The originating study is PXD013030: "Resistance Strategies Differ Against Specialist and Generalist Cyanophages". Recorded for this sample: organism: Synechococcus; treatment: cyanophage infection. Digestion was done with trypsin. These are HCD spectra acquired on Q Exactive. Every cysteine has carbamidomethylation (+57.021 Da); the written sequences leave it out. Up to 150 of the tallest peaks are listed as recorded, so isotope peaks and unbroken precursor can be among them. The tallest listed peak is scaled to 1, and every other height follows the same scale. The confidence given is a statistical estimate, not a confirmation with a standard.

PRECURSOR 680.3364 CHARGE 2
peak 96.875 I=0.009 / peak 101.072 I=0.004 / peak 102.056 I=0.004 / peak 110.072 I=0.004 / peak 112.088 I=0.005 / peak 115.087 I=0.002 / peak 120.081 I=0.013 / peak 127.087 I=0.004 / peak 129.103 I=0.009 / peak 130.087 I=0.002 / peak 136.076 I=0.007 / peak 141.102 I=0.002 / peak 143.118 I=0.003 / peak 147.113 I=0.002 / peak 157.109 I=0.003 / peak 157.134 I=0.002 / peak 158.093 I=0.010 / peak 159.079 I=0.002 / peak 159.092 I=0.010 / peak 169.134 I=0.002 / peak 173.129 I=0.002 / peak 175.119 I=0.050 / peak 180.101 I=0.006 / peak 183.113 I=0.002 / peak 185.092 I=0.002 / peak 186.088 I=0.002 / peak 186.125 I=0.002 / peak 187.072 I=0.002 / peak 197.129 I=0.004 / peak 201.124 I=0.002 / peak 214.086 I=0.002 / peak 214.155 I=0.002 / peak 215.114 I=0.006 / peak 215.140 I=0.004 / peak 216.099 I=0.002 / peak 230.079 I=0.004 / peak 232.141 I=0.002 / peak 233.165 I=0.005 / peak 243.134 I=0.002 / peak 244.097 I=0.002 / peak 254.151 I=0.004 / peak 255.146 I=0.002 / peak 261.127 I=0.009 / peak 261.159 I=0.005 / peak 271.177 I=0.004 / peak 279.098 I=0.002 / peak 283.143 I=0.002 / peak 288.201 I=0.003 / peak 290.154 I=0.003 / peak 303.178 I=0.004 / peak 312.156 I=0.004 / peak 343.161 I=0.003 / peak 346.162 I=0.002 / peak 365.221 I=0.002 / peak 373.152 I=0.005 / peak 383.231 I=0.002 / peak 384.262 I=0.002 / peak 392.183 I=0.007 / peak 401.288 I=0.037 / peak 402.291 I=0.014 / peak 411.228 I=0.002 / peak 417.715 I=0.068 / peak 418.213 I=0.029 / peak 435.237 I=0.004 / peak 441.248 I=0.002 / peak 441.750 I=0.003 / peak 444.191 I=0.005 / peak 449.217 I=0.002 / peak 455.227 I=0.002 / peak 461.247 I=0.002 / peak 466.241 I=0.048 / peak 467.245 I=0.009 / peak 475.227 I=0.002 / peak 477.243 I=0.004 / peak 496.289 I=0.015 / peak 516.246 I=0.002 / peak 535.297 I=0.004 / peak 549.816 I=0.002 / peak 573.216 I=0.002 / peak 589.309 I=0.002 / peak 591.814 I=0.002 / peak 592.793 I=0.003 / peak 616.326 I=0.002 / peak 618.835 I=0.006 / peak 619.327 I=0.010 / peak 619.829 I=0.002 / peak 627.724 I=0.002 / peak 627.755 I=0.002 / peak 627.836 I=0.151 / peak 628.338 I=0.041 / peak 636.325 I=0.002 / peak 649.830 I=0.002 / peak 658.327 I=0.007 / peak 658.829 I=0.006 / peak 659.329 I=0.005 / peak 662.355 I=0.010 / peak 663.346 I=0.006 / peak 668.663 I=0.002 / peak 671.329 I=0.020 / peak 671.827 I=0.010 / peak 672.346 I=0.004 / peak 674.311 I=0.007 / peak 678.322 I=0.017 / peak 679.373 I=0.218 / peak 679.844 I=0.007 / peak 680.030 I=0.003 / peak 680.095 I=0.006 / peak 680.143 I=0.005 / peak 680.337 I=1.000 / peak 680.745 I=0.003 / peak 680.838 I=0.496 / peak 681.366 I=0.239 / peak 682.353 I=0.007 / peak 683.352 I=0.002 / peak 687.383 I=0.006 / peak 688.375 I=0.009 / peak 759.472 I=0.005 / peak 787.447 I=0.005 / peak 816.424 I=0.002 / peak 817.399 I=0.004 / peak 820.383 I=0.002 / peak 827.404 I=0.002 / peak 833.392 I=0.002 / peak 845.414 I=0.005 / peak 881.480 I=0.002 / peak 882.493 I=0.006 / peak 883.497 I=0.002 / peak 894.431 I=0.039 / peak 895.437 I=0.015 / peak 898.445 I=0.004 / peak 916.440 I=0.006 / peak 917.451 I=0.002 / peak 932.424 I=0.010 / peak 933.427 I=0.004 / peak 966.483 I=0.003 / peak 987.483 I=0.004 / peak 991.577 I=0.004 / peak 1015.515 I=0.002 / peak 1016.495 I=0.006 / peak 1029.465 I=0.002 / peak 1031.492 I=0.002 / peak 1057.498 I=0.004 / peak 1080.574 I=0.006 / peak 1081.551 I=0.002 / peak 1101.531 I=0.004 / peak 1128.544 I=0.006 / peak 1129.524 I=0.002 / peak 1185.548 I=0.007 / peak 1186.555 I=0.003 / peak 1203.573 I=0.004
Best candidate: [Gln->pyro-Glu]-QVTVDRPDYAGR
Assignment confidence: 0.99
Precursor error: +0.3 ppm
Matched intensity: 63%
Bonds covered: 8 of 11
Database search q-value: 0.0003
Measured neutral mass: 1358.658 Da
Order taken from the database: Q1-T3, P7-D8
Fragment assignments:
| m/z | ion |
|---|---|
| 680.337 | precursor 2+ |
| 680.838 | precursor 2+ isotope |
| 417.715 | y7 2+ |
| 175.119 | y1 |
| 466.241 | y4 |
| 894.431 | b8 |
| 418.213 | y7 2+ isotope |
| 671.329 | precursor-H2O 2+ |
| 678.322 | y6 |
| 895.437 | b8 isotope |
| 932.424 | y8-NH3 |
| 671.827 | precursor-H2O 2+ isotope |
| 158.093 | y1-NH3 |
| 467.245 | y4 isotope |
| 136.076 | imm. Y |
| 682.353 | b6 |
| 1185.548 | b11 |
| 1128.544 | b10 |
| 215.114 | y2-NH3 |
| 112.088 | imm. R-NH3 |
| 817.399 | y7-NH3 |
| 303.178 | y3 |
| 1057.498 | b9 |
| 101.072 | imm. Q |
| 933.427 | y8-NH3 isotope |
| 312.156 | b3 |
| 157.109 | y1-H2O |
| 1186.555 | b11 isotope |
| 475.227 | y8 2+ |
| 232.141 | y2 |
| 683.352 | b6 isotope |
| 1031.492 | y9-NH3 |
| 516.246 | y9-NH3 2+ |
| 183.113 | a2 |
| 383.231 | a4 |
| 449.217 | y4-NH3 |
| 411.228 | b4 |